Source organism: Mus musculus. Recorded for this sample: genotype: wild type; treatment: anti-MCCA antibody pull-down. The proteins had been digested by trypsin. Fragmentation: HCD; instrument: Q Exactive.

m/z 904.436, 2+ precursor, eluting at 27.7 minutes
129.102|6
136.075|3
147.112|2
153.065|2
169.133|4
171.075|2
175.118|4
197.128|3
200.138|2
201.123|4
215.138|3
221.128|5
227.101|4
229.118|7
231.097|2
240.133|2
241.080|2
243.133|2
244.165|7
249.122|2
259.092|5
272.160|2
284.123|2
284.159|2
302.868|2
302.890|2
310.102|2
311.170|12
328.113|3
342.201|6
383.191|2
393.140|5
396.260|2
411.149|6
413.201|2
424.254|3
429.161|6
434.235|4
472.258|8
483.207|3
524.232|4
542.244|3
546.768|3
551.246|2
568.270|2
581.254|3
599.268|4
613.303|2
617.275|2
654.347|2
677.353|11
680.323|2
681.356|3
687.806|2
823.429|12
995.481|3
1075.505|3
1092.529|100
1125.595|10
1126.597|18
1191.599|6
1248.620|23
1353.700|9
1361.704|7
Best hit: EESTLGVPGDFLETSAR [0.99]
Theoretical neutral mass: 1806.8636 Da; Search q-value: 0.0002; Protein: Titin (Ttn, A2ASS6); Observed mass: 1806.857 Da
Annotated peaks: 169.133 -> internal VP-CO, 175.118 -> y1, 197.128 -> internal VP, 215.138 -> internal TL, 231.097 -> a2, 241.080 -> b2-H2O, 243.133 -> internal LE, 259.092 -> b2, 272.160 -> internal TLG, 311.170 -> internal GVPG, 328.113 -> b3-H2O, 429.161 -> b4-H2O, 434.235 -> y4, 542.244 -> b5-H2O, 546.768 -> y10++, 599.268 -> b6-H2O, 617.275 -> b6, 681.356 -> y13++, 823.429 -> y7, 995.481 -> y9, 1075.505 -> y10-NH3, 1092.529 -> y10, 1191.599 -> y11, 1248.620 -> y12, 1361.704 -> y13